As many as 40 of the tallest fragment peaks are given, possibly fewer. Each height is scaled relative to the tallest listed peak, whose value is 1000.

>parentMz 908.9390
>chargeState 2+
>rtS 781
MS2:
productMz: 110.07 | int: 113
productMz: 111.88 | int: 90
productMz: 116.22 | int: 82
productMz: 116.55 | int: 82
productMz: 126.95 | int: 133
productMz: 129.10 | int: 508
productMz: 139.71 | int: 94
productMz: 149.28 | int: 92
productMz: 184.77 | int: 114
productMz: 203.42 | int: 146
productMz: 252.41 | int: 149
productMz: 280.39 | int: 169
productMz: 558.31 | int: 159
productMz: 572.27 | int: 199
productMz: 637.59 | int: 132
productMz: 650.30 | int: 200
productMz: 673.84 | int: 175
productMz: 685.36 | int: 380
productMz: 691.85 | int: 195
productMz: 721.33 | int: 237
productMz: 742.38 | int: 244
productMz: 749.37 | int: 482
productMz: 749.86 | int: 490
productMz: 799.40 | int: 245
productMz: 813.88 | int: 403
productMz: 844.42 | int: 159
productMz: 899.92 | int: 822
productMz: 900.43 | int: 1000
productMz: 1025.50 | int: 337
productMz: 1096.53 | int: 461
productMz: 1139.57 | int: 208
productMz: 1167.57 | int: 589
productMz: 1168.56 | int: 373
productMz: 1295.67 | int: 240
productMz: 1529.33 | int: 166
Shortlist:
  ESRAQLGGPEAAKSDETA: very strong
Monoisotopic mass: 1815.8599 Da; Protein match: Heat shock protein beta-1 (HSPB1, P04792); Location: 186-203; Precursor neutral mass: 1815.863 Da; Termini: one end was not made by the enzyme
Peak assignments: y6 (650.30); y7 +A (721.33); y17^2 (844.42); b5 (572.27); b6 +L (685.36); b7 +G (742.38); b8 +G (799.40); b10 +PE (1025.50); b11 +A (1096.53); b12 +A (1167.57); b13 +K (1295.67); b14^2 +S (691.85); b15^2 +D (749.37); b16^2 +E (813.88); precursor-H2O^2 (899.92); precursor-NH3^2 (900.43); b15^2 13C (749.86)

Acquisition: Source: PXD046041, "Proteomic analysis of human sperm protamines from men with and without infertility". The material is from Homo sapiens. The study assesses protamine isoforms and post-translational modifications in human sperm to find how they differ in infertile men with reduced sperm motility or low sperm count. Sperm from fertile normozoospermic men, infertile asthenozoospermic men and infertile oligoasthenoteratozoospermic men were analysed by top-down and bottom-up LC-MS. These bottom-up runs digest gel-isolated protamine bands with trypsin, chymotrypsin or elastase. The protease used was chymotrypsin. Measured on Orbitrap Fusion Lumos.